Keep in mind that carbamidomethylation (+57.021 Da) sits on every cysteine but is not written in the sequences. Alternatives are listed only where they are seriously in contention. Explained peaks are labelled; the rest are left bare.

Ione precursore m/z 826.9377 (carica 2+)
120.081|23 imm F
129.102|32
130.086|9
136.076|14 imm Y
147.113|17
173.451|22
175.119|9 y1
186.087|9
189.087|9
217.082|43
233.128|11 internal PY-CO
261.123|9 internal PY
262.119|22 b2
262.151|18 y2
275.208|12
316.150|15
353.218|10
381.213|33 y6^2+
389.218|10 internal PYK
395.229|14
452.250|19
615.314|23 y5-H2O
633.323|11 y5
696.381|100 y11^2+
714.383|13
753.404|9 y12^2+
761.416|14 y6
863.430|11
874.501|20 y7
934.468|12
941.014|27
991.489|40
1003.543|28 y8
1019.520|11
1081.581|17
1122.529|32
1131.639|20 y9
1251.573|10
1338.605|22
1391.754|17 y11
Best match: FNPYKELKELESR (confident, 99%)
Molecular formula: C75H117N19O23 | Precursor error: +2.3 ppm | Intensity explained: 49% | Cleavages seen: 9 of 12 | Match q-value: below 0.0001 | Protein match: Heat shock protein Hsp20 (SMUL_0547, A0AA86AL32) | Taxon: Sulfurospirillum multivorans | Measured neutral mass: 1651.861 Da | Stretches of unproven order: P3-Y4, E9-E11
Likely interfering peptide: TDVSEMGGYVGYTFK, 2+, precursor 827.38. Ions: 147.11: y1 | 217.08: b2 | 316.15: b3 | 395.23: y3 | 714.38: y6 | 934.47: y8 | 991.49: y9 | 1122.53: y10 | 1251.57: y11 | 1338.61: y12

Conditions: Species listed for the study: Sulfurospirillum multivorans and Sulfurospirillum cavolei NBRC 109482. Sample details: material: cells; extract: crude extract, short SDS gel cleanup. Proteolysis was carried out with trypsin. Mass spectrometer: Orbitrap Fusion. Fragmentation method: HCD.